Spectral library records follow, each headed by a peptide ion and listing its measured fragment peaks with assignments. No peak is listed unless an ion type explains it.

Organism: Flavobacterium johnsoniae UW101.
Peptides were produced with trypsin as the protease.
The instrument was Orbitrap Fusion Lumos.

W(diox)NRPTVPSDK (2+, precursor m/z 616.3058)
<pre>
* m/z = 129.102; abundance = 1000; ann = y1-H2O
* m/z = 130.086; abundance = 132; ann = y1-NH3
* m/z = 147.113; abundance = 240; ann = y1
* m/z = 244.129; abundance = 63; ann = y2-H2O
* m/z = 262.140; abundance = 106; ann = y2
* m/z = 300.119; abundance = 142; ann = int(PSD)
* m/z = 349.171; abundance = 77; ann = y3
* m/z = 428.215; abundance = 68; ann = y4-H2O
* m/z = 442.224; abundance = 71; ann = b7++
* m/z = 446.225; abundance = 606; ann = y4
* m/z = 489.220; abundance = 62; ann = b3
* m/z = 507.272; abundance = 292; ann = y9++
* m/z = 607.304; abundance = 158; ann = precursor-H2O++
* m/z = 687.323; abundance = 99; ann = b5
* m/z = 758.394; abundance = 354; ann = a6
* m/z = 768.378; abundance = 79; ann = b6-H2O
* m/z = 786.388; abundance = 486; ann = b6
* m/z = 970.471; abundance = 78; ann = b8
* m/z = 1013.546; abundance = 81; ann = y9
* m/z = 1085.501; abundance = 265; ann = b9
</pre>
Confidence in the match: 0.90